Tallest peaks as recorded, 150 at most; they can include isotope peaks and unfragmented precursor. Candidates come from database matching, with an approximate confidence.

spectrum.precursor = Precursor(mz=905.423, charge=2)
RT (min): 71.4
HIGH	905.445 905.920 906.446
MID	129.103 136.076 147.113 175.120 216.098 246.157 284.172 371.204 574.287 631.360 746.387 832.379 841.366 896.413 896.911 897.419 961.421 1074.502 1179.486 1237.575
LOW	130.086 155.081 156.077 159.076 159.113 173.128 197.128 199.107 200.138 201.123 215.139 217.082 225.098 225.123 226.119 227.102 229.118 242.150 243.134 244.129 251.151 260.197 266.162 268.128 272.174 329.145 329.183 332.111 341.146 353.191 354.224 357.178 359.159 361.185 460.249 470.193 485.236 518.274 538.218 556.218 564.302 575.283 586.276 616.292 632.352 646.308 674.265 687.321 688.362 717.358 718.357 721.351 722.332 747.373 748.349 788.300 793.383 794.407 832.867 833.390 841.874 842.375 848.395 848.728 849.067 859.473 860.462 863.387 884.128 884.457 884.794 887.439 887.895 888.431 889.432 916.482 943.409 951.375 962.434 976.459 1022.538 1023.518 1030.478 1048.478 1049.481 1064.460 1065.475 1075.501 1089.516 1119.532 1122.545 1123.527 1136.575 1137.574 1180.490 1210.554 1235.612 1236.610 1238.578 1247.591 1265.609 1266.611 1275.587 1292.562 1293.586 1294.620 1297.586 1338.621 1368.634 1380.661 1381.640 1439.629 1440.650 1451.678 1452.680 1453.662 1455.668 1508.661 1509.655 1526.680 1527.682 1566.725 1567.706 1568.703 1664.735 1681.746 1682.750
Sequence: KDDE(cam)ENYLDLFSHK (confidence 0.80) / KDDEE(cam)NYLDLFSHK (confidence 0.10)
The fragments leave the site open.
From protein: KH domain-containing, RNA-binding, signal transduction-associated protein 1 (KHDRBS1, Q07666); Residues: 139-152
Assignments under the best match: 129.103 -> y1-H2O, 130.086 -> y1-NH3, 136.076 -> imm. Y, 147.113 -> y1, 201.123 -> internal LD-CO, 225.098 -> internal SH, 226.119 -> b2-H2O, 227.102 -> b2-NH3, 229.118 -> internal LD, 244.129 -> b2, 266.162 -> y2-H2O, 284.172 -> y2, 341.146 -> b3-H2O, 353.191 -> y3-H2O, 359.159 -> b3, 371.204 -> y3, 518.274 -> y4, 631.360 -> y5, 674.265 -> b5, 746.387 -> y6, 788.300 -> b6, 832.379 -> b13 2+, 832.867 -> y13-NH3 2+, 841.366 -> y13 2+, 841.874 -> y13 2+ M+1, 842.375 -> y13 2+ M+2, 859.473 -> y7, 896.413 -> precursor-H2O 2+, 896.911 -> precursor-NH3 2+, 897.419 -> precursor-NH3 2+ M+1, 951.375 -> b7, 1022.538 -> y8, 1064.460 -> b8, 1119.532 -> y9-NH3, 1136.575 -> y9, 1137.574 -> y9 M+1, 1179.486 -> b9, 1180.490 -> b9 M+1, 1247.591 -> y10-H2O, 1265.609 -> y10, 1266.611 -> y10 M+1, 1292.562 -> b10, 1439.629 -> b11, 1451.678 -> y11, 1452.680 -> y11 M+1, 1508.661 -> b12-H2O, 1509.655 -> b12-NH3, 1526.680 -> b12, 1527.682 -> b12 M+1, 1566.725 -> y12, 1664.735 -> y13-NH3, 1681.746 -> y13, 1682.750 -> y13 M+1

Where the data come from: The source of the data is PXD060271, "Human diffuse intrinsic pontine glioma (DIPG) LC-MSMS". The specimen is from Homo sapiens. The proteins had been digested by trypsin. Note that the data were acquired on Q Exactive HF with HCD fragmentation.